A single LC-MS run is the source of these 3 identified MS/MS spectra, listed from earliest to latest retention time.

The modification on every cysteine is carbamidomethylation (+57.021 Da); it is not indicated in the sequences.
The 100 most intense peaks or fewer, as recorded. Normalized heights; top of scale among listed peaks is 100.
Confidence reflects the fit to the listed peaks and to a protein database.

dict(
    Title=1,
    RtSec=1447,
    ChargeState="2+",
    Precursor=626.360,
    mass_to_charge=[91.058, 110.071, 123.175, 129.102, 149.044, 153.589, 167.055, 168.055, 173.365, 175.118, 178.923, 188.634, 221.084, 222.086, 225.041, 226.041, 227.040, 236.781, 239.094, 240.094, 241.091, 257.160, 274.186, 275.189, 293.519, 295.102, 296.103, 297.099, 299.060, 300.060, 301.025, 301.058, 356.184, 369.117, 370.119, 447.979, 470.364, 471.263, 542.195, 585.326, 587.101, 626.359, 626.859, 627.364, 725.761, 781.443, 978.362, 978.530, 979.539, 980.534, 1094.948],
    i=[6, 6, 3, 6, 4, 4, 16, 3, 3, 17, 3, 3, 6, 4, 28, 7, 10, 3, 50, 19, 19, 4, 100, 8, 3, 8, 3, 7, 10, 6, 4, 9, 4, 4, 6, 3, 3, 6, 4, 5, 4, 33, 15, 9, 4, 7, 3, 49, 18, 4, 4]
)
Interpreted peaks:
175.118: y1 +R
274.186: y2 +V
585.326: y5 +PVD
781.443: y7 +PV
471.263: b5
978.530: b10
257.160: y2-NH3
129.102: a2
626.359: p^2
275.189: y2 iso1
626.859: p^2 iso1
627.364: p^2 iso2
979.539: b10 iso1
980.534: b10 iso2
Matches:
* VGGTRPVPVDVR 0.90
Chemical formula: C54H94N18O16 | Explained intensity: 50% | Bond coverage: 4 of 11 | Protein's organism: Nitrospira moscoviensis

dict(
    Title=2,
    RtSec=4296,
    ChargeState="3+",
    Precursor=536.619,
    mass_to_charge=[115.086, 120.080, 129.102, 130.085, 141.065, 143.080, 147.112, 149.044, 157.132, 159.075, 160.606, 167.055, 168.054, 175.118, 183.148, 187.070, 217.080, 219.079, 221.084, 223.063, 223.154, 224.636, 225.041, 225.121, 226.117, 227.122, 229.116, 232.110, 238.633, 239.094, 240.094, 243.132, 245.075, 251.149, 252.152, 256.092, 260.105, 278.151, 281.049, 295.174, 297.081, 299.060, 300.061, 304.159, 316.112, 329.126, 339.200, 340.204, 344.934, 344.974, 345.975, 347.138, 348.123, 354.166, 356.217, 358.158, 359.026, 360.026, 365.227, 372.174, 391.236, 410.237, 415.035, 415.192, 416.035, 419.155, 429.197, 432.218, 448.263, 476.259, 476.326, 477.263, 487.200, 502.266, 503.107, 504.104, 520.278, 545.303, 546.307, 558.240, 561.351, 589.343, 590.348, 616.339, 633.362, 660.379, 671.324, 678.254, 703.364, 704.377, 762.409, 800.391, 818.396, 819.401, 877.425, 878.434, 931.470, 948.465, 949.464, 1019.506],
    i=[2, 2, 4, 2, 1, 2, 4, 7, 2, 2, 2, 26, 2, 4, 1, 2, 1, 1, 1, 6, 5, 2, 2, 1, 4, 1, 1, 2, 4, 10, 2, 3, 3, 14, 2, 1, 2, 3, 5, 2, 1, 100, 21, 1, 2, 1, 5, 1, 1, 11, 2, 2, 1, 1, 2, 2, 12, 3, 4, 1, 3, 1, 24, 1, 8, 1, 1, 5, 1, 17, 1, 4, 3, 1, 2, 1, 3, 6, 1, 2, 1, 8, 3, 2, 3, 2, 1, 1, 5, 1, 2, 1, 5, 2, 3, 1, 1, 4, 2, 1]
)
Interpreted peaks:
147.112: y1 +K
278.151: y2 +M
391.236: y3 +L
520.278: y4 +E
633.362: y5 +L
762.409: y6 +E
877.425: y7 +D
948.465: y8 +A
1019.506: y9 +A
251.149: b2 +HL
476.259: b4 +PQ
238.633: b4^2
589.343: b5 +L
295.174: b5^2
660.379: b6 +A
129.102: y1-H2O
130.085: y1-NH3
502.266: y4-H2O
616.339: y5-NH3
223.154: a2
448.263: a4
561.351: a5
316.112: internal ADE
339.200: internal LPQ
354.166: internal ELE-H2O
356.217: internal LEL
358.158: internal DEL
372.174: internal ELE
410.237: internal PQLA
429.197: internal ADEL
487.200: internal DELE
252.152: b2 iso1
340.204: internal LPQ iso1
477.263: b4 iso1
590.348: b5 iso1
878.434: y7 iso1
949.464: y8 iso1
Matches:
* HLPQLAADELELMK 0.99
Chemical formula: C71H118N18O22S | Explained intensity: 26% | Bond coverage: 11 of 13 | Protein's organism: Nitrospira moscoviensis

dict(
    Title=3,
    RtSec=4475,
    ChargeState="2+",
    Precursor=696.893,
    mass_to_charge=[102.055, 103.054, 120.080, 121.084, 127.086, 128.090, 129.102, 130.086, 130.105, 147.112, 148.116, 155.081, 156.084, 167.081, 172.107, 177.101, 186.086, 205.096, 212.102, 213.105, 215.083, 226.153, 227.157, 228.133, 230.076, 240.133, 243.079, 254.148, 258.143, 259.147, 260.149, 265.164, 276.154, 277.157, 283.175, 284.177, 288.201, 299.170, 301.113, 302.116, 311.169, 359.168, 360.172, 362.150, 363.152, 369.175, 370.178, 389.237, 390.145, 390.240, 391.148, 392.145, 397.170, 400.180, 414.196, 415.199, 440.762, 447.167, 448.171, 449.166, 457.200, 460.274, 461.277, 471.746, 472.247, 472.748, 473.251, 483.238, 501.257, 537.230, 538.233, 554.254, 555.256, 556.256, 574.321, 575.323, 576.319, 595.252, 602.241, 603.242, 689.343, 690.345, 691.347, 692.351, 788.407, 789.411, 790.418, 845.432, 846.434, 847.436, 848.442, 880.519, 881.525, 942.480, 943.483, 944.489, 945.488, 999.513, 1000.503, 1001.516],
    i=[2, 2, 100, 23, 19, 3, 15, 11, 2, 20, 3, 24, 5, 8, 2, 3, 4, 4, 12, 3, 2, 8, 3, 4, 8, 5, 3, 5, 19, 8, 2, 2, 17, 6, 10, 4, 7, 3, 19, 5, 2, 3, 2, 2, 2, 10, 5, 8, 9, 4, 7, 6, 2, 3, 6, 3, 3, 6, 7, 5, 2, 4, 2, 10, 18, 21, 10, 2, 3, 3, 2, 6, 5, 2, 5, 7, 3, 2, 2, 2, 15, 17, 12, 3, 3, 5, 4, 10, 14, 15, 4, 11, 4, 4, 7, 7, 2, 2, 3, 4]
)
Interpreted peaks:
288.201: y2 +LR
880.519: y8
440.762: y8^2
228.133: b2 +LN
299.170: b3 +A
414.196: b4 +D
574.321: y11-H2O^2
397.170: b4-NH3
690.345: b7-NH3
415.199: b4 iso1
691.347: b7-NH3 iso1
692.351: b7-NH3 iso2
881.525: y8 iso1
Matches:
* LNADVPPLVADLR 0.90
Chemical formula: C62H105N17O19 | Explained intensity: 11% | Bond coverage: 5 of 12 | Protein's organism: Nitrospira moscoviensis

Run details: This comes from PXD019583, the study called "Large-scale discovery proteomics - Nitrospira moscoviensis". The sample was sourced from Nitrospira moscoviensis. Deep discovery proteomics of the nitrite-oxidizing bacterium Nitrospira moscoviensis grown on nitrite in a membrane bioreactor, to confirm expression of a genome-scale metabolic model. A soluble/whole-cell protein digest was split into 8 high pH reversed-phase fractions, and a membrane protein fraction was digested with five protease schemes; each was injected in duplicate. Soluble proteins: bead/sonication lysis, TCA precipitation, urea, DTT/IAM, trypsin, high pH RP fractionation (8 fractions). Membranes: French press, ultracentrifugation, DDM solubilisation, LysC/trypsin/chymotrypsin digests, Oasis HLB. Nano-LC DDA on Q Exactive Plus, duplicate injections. Proteolytic enzyme: trypsin.